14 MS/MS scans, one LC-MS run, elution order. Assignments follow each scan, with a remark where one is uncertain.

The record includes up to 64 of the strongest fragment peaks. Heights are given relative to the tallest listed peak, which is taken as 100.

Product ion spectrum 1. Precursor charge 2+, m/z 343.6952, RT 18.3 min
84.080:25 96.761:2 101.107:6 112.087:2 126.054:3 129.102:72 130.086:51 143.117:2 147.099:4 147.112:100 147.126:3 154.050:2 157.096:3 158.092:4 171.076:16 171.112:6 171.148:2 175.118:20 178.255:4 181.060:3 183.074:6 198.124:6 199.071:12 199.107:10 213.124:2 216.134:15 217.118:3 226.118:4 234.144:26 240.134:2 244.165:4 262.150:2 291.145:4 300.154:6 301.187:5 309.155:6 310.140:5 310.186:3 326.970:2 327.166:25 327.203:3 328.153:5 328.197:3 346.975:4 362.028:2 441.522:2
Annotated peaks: no assignments
Match: none found

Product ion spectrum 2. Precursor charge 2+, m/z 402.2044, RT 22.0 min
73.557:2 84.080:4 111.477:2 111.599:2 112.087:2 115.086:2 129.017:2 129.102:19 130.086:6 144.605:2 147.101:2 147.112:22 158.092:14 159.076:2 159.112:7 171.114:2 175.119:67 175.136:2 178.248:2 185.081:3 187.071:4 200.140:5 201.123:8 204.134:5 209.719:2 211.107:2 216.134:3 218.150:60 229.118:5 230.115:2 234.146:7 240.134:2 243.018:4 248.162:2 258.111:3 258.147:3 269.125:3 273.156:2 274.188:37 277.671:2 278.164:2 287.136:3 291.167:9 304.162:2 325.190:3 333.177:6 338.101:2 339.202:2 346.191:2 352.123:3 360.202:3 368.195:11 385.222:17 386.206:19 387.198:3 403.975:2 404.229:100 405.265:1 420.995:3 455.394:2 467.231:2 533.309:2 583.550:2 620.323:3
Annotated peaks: no assignments
Match: no confident match

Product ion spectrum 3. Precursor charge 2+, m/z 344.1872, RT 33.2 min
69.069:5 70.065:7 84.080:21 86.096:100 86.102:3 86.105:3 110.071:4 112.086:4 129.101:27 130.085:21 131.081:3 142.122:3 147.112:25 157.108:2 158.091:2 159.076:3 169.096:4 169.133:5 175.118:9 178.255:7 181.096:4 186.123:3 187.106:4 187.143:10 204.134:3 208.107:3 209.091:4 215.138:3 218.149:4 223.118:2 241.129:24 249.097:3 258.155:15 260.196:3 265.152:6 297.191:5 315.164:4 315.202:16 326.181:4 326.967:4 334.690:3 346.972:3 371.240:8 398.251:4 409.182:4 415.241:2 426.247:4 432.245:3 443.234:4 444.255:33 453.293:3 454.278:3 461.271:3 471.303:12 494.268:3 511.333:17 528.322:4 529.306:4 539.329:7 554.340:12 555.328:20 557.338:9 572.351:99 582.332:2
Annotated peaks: 70.065 (Imm-P), 84.080 (Imm-K-NH3), 129.101 (y1-H2O), 130.085 (y1-NH3), 131.081 (a2), 147.112 (y1), 159.076 (b2), 186.123 (y2-H2O), 187.106 (y2-NH3), 204.134 (y2), 265.152 (y5(2+)), 315.164 (y3-H2O), 432.245 (y4)
Match: GTPVEGK
How sure: less likely
Next best: -

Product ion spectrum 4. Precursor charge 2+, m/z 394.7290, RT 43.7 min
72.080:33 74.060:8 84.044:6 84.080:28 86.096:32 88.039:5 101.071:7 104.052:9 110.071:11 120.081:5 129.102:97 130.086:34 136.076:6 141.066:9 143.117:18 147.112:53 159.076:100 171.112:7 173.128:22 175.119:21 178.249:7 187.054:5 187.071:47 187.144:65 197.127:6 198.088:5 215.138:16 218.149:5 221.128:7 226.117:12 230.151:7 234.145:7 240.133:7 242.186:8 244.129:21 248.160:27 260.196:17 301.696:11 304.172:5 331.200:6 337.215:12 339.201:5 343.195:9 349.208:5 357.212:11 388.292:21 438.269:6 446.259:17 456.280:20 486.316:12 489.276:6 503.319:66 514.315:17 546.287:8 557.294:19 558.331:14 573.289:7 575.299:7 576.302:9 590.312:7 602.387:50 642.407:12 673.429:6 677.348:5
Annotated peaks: 72.080 (Imm-V), 84.080 (Imm-K-NH3), 86.096 (Imm-L/I), 88.039 (a1), 129.102 (y1-H2O), 130.086 (y1-NH3), 143.117 (int. AV-CO), 147.112 (y1), 159.076 (a2), 171.112 (int. AV), 187.071 (b2), 242.186 (y2-H2O), 244.129 (int. DK), 260.196 (y2), 301.696 (y5(2+)), 337.215 (y6(2+)), 343.195 (int. VDK), 357.212 (int. DKI), 388.292 (y3), 456.280 (int. VDKI), 503.319 (y4), 602.387 (y5), 673.429 (y6)
Match: DAVDKIK
How sure: highly likely
Next best: -
Share of listed intensity explained: 61%
Bond coverage: 6 of 6

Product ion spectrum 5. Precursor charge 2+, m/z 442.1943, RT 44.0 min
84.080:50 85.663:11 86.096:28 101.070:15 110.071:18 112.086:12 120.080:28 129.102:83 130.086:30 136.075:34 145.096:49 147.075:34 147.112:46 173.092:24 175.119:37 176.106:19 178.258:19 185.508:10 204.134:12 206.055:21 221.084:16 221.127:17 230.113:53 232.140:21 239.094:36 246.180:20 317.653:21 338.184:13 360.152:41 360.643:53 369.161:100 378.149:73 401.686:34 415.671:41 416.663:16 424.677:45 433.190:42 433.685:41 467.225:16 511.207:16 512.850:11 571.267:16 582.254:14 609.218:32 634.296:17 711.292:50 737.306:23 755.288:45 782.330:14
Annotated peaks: 112.086 (Imm-R-NH3), 136.075 (Imm-Y), 145.096 (a2), 173.092 (b2), 175.119 (y1), 338.184 (y2), 433.190 (p-H2O(2+)), 467.225 (y3), 582.254 (y4), 711.292 (y5), 782.330 (y6)
Match: TAEDEYR
How sure: highly likely
Next best: -
Share of listed intensity explained: 20%
Bond coverage: 6 of 6

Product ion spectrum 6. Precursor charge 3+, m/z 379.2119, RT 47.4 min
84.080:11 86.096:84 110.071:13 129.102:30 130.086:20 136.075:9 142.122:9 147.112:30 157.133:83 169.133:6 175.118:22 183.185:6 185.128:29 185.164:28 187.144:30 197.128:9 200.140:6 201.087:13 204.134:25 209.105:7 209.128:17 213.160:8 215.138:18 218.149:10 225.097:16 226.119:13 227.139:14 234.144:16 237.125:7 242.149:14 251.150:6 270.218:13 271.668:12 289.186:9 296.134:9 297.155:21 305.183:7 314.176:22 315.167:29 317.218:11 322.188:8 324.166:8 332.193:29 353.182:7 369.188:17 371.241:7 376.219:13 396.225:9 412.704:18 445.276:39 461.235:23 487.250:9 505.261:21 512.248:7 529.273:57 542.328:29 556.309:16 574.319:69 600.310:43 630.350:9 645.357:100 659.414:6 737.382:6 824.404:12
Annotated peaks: 86.096 (Imm-L/I), 110.071 (Imm-H), 175.118 (y1), 185.164 (a2), 213.160 (b2), 296.134 (int. SHA), 297.155 (int. APQ), 324.166 (int. VSH), 369.188 (y6(2+)), 412.704 (y7(2+)), 512.248 (y4-NH3), 529.273 (y4), 600.310 (y5), 824.404 (y7)
Match: VLVSHAPQER
How sure: highly likely
Next best: -
Share of listed intensity explained: 27%
Bond coverage: 6 of 9

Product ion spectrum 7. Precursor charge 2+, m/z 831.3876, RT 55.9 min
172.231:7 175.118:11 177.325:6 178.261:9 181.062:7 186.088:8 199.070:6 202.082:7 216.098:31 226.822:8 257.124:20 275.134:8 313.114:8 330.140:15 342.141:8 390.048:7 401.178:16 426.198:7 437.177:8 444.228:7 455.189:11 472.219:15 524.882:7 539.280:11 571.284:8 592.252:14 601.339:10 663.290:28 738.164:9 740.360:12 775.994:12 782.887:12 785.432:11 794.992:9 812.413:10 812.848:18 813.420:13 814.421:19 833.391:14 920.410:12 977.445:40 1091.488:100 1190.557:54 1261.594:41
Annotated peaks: no assignments
Match: unknown

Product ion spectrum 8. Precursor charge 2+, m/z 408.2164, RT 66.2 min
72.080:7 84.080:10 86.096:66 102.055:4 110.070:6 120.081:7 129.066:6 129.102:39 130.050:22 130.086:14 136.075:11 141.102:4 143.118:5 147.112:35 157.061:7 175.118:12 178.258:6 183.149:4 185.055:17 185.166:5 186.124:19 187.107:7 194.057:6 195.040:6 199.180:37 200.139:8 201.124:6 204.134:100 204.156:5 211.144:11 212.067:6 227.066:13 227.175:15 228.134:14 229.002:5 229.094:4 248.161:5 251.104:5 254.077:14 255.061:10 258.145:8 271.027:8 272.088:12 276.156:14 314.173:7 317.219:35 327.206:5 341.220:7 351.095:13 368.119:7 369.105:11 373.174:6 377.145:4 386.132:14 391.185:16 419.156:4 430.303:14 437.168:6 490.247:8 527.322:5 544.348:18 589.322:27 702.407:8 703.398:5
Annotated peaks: no assignments
Match: unidentified

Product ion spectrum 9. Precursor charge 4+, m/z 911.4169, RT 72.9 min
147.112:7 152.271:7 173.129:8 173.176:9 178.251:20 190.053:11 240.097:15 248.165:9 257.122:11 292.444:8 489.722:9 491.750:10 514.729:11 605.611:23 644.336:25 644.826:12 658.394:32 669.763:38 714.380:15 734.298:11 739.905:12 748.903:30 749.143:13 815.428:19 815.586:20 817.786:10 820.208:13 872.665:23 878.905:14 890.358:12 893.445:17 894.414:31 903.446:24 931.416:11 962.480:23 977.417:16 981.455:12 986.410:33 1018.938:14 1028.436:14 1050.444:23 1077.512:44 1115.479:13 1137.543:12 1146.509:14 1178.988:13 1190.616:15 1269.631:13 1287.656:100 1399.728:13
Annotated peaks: 147.112 (y1), 173.129 (a2), 644.336 (y11(2+)), 714.380 (y6), 815.428 (y7), 962.480 (y8), 977.417 (b18-H2O(2+)), 986.410 (b18(2+)), 1050.444 (b19(2+)), 1077.512 (y9), 1137.543 (b11-CH4SO), 1190.616 (y10), 1269.631 (y11-H2O), 1287.656 (y11)
Match: SLGNHVM[Oxidation]GM[Oxidation]IEDDHSTSQQQQPLDFTSEHTLK
How sure: highly likely
Next best: -
Share of listed intensity explained: 39%
Bond coverage: 9 of 31

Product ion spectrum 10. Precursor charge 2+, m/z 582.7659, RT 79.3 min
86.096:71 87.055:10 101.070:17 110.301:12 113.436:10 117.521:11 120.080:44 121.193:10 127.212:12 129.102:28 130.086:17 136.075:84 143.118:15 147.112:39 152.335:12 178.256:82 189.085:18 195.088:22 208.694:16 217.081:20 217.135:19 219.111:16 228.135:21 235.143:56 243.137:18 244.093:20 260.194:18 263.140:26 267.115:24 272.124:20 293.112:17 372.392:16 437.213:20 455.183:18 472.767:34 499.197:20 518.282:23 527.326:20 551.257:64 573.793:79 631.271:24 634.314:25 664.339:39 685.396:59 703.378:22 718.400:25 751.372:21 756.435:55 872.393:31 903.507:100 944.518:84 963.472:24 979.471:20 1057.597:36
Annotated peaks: no assignments
Match: unassigned

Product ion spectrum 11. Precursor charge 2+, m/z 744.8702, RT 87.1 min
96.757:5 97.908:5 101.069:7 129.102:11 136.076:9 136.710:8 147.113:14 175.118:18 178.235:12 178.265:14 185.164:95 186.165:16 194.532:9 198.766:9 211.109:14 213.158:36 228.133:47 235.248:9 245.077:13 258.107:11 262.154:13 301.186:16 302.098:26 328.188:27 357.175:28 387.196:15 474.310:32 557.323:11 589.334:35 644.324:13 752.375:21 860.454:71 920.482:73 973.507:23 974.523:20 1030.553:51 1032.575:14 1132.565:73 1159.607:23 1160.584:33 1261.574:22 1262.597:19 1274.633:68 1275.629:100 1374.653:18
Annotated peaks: 175.118 (y1), 211.109 (b2-NH3), 228.133 (b2), 357.175 (b3), 589.334 (y5), 920.482 (y8), 1132.565 (y10)
Match: VQEPDPFSTIEAR
How sure: highly likely
Next best: -
Share of listed intensity explained: 24%
Bond coverage: 5 of 12

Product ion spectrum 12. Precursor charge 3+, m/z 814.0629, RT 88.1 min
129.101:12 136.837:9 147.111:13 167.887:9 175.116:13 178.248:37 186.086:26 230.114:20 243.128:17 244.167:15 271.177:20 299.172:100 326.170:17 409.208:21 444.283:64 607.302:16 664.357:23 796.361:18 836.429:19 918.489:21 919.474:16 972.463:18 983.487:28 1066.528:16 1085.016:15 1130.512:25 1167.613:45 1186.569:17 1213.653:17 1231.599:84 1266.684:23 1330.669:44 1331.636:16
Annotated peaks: no assignments
Match: unassigned

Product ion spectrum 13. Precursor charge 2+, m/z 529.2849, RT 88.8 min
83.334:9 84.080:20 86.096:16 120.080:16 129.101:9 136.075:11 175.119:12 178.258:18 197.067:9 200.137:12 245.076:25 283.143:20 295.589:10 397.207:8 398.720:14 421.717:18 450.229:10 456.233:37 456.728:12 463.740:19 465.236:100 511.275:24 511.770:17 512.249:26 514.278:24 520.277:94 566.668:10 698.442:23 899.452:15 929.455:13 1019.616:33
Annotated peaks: no assignments
Match: unidentified

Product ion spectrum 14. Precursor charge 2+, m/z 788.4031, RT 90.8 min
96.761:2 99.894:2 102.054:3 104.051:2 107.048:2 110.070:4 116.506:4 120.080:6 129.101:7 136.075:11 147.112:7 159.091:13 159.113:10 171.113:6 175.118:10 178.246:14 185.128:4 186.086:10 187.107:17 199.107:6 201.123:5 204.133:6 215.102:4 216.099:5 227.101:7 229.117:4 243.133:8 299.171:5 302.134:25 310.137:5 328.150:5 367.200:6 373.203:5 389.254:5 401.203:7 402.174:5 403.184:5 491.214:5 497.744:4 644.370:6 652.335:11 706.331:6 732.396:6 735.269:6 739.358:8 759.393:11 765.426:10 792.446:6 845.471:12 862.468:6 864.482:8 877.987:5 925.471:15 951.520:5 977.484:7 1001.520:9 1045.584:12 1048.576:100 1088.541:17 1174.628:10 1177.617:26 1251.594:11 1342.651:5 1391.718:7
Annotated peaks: 102.054 (Imm-E), 129.101 (y1-H2O), 147.112 (y1), 159.091 (Imm-W), 216.099 (b3), 389.254 (y3), 402.174 (b4), 732.396 (y6), 845.471 (y7), 1045.584 (y9), 1174.628 (y10)
Match: SGAWETVLDLDNKK
How sure: highly likely
Next best: -
Share of listed intensity explained: 15%
Bond coverage: 7 of 13

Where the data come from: Yeast (Saccharomyces cerevisiae) strains expressing HA-tagged Tom40 or a Tom40-18 variant were compared with a pdr5-deletion strain carrying the empty p426-ADH vector, four replicates each. The design likely probes proteins associated with the mitochondrial outer membrane translocase Tom40. Recorded for this sample: organism: Saccharomyces cerevisiae. The proteins underwent trypsin digestion. Dissociation method: HCD.